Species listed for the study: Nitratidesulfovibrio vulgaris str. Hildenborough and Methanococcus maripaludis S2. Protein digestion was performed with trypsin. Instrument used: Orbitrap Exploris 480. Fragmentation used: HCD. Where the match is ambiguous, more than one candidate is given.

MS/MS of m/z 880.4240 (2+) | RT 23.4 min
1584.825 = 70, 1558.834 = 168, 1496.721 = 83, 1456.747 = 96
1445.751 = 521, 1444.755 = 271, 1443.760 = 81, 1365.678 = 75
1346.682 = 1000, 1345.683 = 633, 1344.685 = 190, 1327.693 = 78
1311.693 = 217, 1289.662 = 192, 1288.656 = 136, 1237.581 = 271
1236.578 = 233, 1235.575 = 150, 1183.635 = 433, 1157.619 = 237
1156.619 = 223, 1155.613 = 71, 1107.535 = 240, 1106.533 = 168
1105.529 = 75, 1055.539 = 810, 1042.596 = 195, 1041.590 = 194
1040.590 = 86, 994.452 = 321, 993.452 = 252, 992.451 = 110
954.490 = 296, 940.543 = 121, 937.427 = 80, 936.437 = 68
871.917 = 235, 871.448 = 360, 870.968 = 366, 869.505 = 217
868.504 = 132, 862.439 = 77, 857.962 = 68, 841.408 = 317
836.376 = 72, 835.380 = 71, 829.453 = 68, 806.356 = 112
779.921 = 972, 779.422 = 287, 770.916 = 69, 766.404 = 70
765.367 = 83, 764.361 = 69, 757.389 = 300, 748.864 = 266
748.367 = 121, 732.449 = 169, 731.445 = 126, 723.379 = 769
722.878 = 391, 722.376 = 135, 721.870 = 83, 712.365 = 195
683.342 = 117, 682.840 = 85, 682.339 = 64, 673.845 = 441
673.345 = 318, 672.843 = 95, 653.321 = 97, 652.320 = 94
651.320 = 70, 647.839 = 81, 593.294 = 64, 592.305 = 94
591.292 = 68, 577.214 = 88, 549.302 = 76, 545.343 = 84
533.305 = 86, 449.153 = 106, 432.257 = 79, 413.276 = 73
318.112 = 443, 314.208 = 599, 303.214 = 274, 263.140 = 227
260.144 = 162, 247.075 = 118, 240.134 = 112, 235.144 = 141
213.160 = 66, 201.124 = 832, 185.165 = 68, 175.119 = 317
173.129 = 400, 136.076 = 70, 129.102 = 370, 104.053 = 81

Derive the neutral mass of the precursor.
The expression (m/z − 1.00728) × 2 evaluates to 1758.833 Da.

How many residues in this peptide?
15 residues in total.

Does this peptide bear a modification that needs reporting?
Modifications to report: none.

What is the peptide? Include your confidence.
MDAMQKTIEYTSVSR
Estimated probability: 0.99

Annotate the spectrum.
104.053,immonium M
136.076,immonium Y
175.119,y1
247.075,b2
318.112,b3
449.153,b4
549.302,y5
577.214,b5
647.839,y11-NH3++
712.365,y6
721.870,y12++
722.376,y12++ isotope
757.389,y13++
806.356,b7
841.408,y7
871.917,prec-NH3++
954.490,y8
1055.539,y9
1183.635,y10
1311.693,y11

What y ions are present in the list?
y1, y5, y6, y7, y8, y9, y10, y11, y12 and y13.

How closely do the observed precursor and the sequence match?
Theoretical m/z 880.4213; mass error +3.1 ppm.

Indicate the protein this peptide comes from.
A-type ATP synthase subunit B (atpB, Q6LYE6, Methanococcus maripaludis), residues 1 to 15.

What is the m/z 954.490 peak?
Peak m/z 954.490 -> y8: the last 8 residues (IEYTSVSR), charge 1+.